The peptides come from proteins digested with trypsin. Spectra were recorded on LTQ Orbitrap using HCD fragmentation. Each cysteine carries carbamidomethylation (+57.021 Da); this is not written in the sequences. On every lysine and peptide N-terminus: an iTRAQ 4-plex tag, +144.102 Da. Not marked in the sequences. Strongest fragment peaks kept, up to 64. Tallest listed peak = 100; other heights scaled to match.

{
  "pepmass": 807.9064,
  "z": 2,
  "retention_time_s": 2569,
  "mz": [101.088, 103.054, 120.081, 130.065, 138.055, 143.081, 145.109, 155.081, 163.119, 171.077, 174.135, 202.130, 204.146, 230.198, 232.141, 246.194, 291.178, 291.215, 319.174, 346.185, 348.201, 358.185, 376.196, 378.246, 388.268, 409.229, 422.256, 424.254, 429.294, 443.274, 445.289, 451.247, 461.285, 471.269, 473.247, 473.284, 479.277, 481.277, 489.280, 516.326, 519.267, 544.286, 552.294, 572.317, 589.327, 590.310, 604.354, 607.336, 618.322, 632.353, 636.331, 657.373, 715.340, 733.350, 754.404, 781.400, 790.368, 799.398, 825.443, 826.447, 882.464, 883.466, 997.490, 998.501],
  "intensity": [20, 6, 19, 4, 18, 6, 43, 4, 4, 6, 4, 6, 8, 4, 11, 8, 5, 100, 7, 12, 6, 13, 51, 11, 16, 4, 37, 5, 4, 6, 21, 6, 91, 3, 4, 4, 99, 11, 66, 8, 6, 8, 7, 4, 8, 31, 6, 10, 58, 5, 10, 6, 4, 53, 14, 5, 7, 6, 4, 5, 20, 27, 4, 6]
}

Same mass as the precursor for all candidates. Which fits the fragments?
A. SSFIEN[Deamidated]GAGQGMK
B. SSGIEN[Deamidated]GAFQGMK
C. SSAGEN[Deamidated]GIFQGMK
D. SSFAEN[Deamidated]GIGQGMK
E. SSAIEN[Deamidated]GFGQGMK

It is B, SSGIEN[Deamidated]GAFQGMK.

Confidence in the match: 99%
Fragment assignments: y1 +K = 291.22, y2 +M = 422.26, y3 +G = 479.28, y4 +Q = 607.34, y5 +F = 754.40, y6 +A = 825.44, y7 +G = 882.46, y8 +N[Deamidated] = 997.49, b1 +S = 232.14, b2 +S = 319.17, b3 +G = 376.20, b4 +I = 489.28, b5 +E = 618.32, b6 +N[Deamidated] = 733.35, b7 +G = 790.37, y4-H2O = 589.33, y4-NH3 = 590.31, b3-H2O = 358.19, b4-H2O = 471.27, b6-H2O = 715.34, a1 = 204.15, a2 = 291.18, a3 = 348.20, a4 = 461.29, precursor-NH3 2+ = 799.40, imm F = 120.08, intact tag = 145.11